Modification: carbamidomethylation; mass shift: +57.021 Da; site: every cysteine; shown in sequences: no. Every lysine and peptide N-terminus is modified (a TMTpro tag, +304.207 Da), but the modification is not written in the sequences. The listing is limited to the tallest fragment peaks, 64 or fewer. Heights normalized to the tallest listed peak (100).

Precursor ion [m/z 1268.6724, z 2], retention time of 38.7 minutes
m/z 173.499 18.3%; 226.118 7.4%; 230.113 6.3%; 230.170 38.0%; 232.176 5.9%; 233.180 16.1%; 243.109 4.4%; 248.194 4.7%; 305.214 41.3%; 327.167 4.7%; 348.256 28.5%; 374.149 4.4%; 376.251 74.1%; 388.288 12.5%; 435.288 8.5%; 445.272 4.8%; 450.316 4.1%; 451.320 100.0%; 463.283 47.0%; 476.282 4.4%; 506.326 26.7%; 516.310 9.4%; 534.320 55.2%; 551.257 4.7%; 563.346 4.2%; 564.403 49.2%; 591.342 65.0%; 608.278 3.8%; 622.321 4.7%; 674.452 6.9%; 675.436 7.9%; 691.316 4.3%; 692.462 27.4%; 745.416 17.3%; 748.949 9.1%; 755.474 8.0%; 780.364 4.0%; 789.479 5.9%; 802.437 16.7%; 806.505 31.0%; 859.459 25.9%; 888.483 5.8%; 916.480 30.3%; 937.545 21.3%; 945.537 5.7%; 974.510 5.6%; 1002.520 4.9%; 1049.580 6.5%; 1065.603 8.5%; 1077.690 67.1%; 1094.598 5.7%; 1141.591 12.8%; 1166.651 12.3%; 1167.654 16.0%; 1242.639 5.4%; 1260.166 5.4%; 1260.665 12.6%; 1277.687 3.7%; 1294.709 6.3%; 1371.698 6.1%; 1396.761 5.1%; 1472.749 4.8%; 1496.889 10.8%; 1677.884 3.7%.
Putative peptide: ASAGPGGGGPQTQTQMNQLK
Posterior probability: 0.99
PTMs: only the fixed ones | Elemental formula: C94[13C]14H180N28[15N]4O35S | Explained intensity: 76% | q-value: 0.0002 | Organism: Rattus norvegicus | Residues the ladder does not order: P5-G6, P10-Q11
Fragment matches:
m/z 173.499 18.3% = ?; 226.118 7.4% = PQ internal; 230.113 6.3% = QT internal; 230.170 38.0% = ?; 232.176 5.9% = ?; 233.180 16.1% = ?; 243.109 4.4% = NQ internal; 248.194 4.7% = ?; 305.214 41.3% = whole tag; 327.167 4.7% = PQT internal; 348.256 28.5% = a1; 374.149 4.4% = QMN internal; 376.251 74.1% = b1; 388.288 12.5% = ?; 435.288 8.5% = a2; 445.272 4.8% = b2-H2O; 450.316 4.1% = ?; 451.320 100.0% = y1; 463.283 47.0% = b2; 476.282 4.4% = ?; 506.326 26.7% = a3; 516.310 9.4% = b3-H2O; 534.320 55.2% = b3; 551.257 4.7% = ?; 563.346 4.2% = a4; 564.403 49.2% = y2; 591.342 65.0% = b4; 608.278 3.8% = ?; 622.321 4.7% = ?; 674.452 6.9% = y3-H2O; 675.436 7.9% = y3-NH3; 691.316 4.3% = ?; 692.462 27.4% = y3; 745.416 17.3% = b6; 748.949 9.1% = ?; 755.474 8.0% = ?; 780.364 4.0% = ?; 789.479 5.9% = y4-NH3; 802.437 16.7% = b7; 806.505 31.0% = y4; 859.459 25.9% = b8; 888.483 5.8% = a9; 916.480 30.3% = b9; 937.545 21.3% = y5; 945.537 5.7% = ?; 974.510 5.6% = ?; 1002.520 4.9% = ?; 1049.580 6.5% = ?; 1065.603 8.5% = y6; 1077.690 67.1% = ?; 1094.598 5.7% = ?; 1141.591 12.8% = b11; 1166.651 12.3% = y7; 1167.654 16.0% = y7 isotope; 1242.639 5.4% = b12; 1260.166 5.4% = precursor-NH3++; 1260.665 12.6% = precursor-NH3++ isotope; 1277.687 3.7% = y8-NH3; 1294.709 6.3% = y8; 1371.698 6.1% = ?; 1396.761 5.1% = ?; 1472.749 4.8% = ?; 1496.889 10.8% = ?; 1677.884 3.7% = y12.

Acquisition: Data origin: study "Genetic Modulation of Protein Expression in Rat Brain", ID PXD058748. The sample comes from Rattus norvegicus. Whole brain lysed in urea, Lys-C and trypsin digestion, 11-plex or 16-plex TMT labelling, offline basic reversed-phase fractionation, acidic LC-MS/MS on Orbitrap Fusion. Sample details: material: whole brain. Digestion enzyme: trypsin. The peptide ions were fragmented by HCD; the mass spectrometer was Orbitrap Fusion.